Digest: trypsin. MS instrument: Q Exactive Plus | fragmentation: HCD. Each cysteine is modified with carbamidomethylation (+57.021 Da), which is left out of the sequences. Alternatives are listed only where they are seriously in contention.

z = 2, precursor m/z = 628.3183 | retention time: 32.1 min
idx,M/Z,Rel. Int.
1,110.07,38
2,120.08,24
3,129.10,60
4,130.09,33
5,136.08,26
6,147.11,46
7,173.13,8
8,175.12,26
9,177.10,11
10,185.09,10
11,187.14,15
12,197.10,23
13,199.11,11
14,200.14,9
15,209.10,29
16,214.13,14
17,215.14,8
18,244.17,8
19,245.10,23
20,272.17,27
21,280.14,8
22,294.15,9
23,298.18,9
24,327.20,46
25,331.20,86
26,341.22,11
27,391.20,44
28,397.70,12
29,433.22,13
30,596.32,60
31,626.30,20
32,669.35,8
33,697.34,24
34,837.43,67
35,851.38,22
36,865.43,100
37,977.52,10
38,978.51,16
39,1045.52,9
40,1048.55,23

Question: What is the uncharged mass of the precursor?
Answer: Subtract 1.00728 from the m/z and multiply the result by 2: 1254.622 Da.

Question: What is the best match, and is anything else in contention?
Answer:
1) GRPWEAPAPM(ox)K	99%

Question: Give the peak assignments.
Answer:
129.10 y1-H2O
130.09 y1-NH3
147.11 y1
197.10 b2-NH3
214.13 b2
294.15 y2
327.20 y3-CH4SO
391.20 y3
397.70 b7^2
433.22 b8^2
596.32 precursor-CH4SO^2
626.30 b5
669.35 a6
697.34 b6
837.43 a8
865.43 b8
978.51 y9-CH4SO
1045.52 b10-CH4SO

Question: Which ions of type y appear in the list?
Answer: y1, y2 and y3.

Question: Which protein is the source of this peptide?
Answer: Filamin-binding LIM protein 1 (FBLIM1, Q8WUP2), residues 40 to 50.

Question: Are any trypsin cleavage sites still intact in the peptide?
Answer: None present.